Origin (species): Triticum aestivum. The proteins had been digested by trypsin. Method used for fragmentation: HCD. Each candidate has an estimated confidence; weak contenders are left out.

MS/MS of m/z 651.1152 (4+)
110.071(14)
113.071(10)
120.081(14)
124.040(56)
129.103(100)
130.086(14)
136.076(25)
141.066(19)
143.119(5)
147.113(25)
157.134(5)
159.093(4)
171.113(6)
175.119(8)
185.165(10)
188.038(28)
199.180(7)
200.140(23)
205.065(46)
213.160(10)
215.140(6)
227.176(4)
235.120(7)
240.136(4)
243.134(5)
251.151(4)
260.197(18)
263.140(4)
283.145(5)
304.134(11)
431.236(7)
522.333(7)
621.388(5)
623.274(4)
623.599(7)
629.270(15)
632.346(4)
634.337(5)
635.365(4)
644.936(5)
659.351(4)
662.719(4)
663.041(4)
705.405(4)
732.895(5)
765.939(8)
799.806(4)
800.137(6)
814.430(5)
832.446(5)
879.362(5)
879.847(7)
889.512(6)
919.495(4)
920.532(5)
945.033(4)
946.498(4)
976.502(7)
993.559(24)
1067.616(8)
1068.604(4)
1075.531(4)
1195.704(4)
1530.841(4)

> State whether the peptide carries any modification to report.
Reportable modification: yes; oxidation on M2.

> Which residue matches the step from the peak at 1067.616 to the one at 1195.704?
It works out to 128.088, which fits lysine (K) (residue mass 128.095).

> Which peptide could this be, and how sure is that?
GM[Oxidation]VLAKPGSITPHTKFEAVVYVLK
Confidence: almost certain

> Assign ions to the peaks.
* 129.103 = y1-H2O
* 205.065 = b2
* 136.076 = Y immonium
* 147.113 = y1
* 993.559 = y18^2+
* 141.066 = b2-CH4SO
* 260.197 = y2
* 110.071 = H immonium
* 120.081 = F immonium
* 130.086 = y1-NH3
* 304.134 = b3
* 1067.616 = y9
* 765.939 = y13^2+
* 522.333 = y4
* 431.236 = M[Oxidation]VLA internal
* 800.137 = y22^3+ isotope
* 832.446 = b16-H2O^2+
* 945.033 = y17^2+
* 799.806 = y22^3+
* 240.136 = b3-CH4SO
* 705.405 = y19^3+
* 1195.704 = y10

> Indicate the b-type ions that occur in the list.
b2 and b3.

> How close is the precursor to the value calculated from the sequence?
Calculated m/z: 651.1173; error: -3.2 ppm.